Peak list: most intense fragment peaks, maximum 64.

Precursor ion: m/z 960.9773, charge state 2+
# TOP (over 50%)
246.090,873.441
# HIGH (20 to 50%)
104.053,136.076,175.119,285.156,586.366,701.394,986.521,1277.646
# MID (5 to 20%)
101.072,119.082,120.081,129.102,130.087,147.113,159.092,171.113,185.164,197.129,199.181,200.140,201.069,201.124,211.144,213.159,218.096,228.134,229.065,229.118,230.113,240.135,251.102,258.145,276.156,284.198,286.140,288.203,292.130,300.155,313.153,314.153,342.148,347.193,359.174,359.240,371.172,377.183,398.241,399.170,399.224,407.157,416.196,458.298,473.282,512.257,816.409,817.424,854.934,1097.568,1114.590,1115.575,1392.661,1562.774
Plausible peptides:
- MNLGLDYQLGDDINALR | 0.99
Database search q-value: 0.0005; Order taken from the database: M1-N2, G10-D11
Fragment matches: 101.072 -> Q immonium, 104.053 -> M immonium, 136.076 -> Y immonium, 171.113 -> int(LG), 175.119 -> y1, 200.140 -> int(NL-28), 201.124 -> int(LD-28), 218.096 -> a2, 228.134 -> int(NL), 229.065 -> b2-17, 229.118 -> int(LD), 246.090 -> b2, 284.198 -> int(LGL), 285.156 -> int(NLG), 286.140 -> int(GLD), 288.203 -> y2, 292.130 -> int(YQ), 342.148 -> b3-17, 359.174 -> b3, 359.240 -> y3, 398.241 -> int(NLGL), 399.170 -> b4-17, 399.224 -> int(LGLD), 407.157 -> int(DYQ), 416.196 -> b4, 473.282 -> y4, 512.257 -> b5-17, 586.366 -> y5, 701.394 -> y6, 873.441 -> y8, 986.521 -> y9, 1114.590 -> y10, 1277.646 -> y11, 1392.661 -> y12, 1562.774 -> y14

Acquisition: Digestion enzyme: trypsin. Mass spectrometer: Q Exactive. Fragmentation method: HCD.